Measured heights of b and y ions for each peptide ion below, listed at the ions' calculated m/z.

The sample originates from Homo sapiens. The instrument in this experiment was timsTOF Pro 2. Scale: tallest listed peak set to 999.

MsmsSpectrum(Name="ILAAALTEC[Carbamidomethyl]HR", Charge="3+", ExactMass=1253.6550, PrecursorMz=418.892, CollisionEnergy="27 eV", data=[(227.175,245,"b2"),(298.213,999,"b3"),(312.178,401,"y2"),(408.195,108,"y6++"),(479.232,333,"y8++"),(571.293,852,"y10++"),(601.251,353,"y4"),(702.299,127,"y5"),(815.383,98,"y6"),(886.420,578,"y7"),(957.457,294,"y8"),(1028.494,372,"y9")])

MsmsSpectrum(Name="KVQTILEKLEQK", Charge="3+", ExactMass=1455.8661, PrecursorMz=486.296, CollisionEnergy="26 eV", data=[(404.214,413,"y3"),(457.277,543,"b4"),(517.298,966,"y4"),(551.329,630,"y9++"),(570.361,999,"b5"),(591.858,619,"b10++"),(615.359,543,"y10++"),(645.393,706,"y5"),(655.888,521,"b11++"),(664.893,119,"y11++"),(683.445,109,"b6"),(774.436,619,"y6"),(887.520,847,"y7"),(1000.604,130,"y8"),(1101.651,217,"y9")])

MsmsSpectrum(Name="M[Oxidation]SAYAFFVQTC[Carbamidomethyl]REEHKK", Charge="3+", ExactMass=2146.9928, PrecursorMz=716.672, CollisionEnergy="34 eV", data=[(306.112,218,"b3"),(412.267,179,"y3"),(469.175,131,"b4"),(493.745,57,"y7++"),(540.212,118,"b5"),(541.309,384,"y4"),(544.269,576,"y8++"),(608.299,170,"y9++"),(657.833,689,"y10++"),(731.367,375,"y11++"),(804.901,393,"y12++"),(840.420,999,"y13++"),(921.951,528,"y14++"),(933.417,48,"b8"),(957.470,244,"y15++"),(986.484,44,"y7"),(1000.986,109,"y16++"),(1087.531,362,"y8"),(1215.590,175,"y9"),(1314.658,135,"y10"),(1461.727,218,"y11"),(1607.698,48,"b13")])

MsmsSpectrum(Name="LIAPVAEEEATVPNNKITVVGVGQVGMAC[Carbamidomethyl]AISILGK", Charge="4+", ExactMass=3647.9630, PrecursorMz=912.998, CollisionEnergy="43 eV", data=[(227.175,623,"b2"),(298.213,376,"b3"),(317.218,483,"y3"),(430.302,236,"y4"),(431.247,354,"y8++"),(494.334,129,"b5"),(517.334,774,"y5"),(532.286,494,"y10++"),(565.371,698,"b6"),(610.331,591,"y12++"),(630.419,408,"y6"),(694.413,516,"b7"),(701.456,537,"y7"),(752.405,301,"y15++"),(823.456,118,"b8"),(838.946,387,"b16++"),(861.486,301,"y8"),(930.508,344,"y19++"),(932.523,430,"y9"),(952.499,505,"b9"),(987.050,279,"y20++"),(1023.536,107,"b10"),(1063.564,483,"y10"),(1120.585,569,"y11"),(1123.126,118,"b22++"),(1124.583,279,"b11"),(1219.654,419,"y12"),(1223.652,999,"b12"),(1263.201,387,"y25++"),(1313.725,258,"y26++"),(1320.705,118,"b13"),(1349.243,247,"y27++"),(1404.734,118,"y14")])

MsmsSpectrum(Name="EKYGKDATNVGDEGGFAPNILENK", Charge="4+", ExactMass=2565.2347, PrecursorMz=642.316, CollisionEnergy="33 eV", data=[(390.198,349,"y3"),(414.235,777,"y7++"),(421.208,745,"b3"),(616.366,507,"y5"),(639.802,634,"b12++"),(730.409,380,"y6"),(827.462,365,"y7"),(898.499,349,"y8"),(1163.569,999,"b11"),(1278.596,349,"b12")])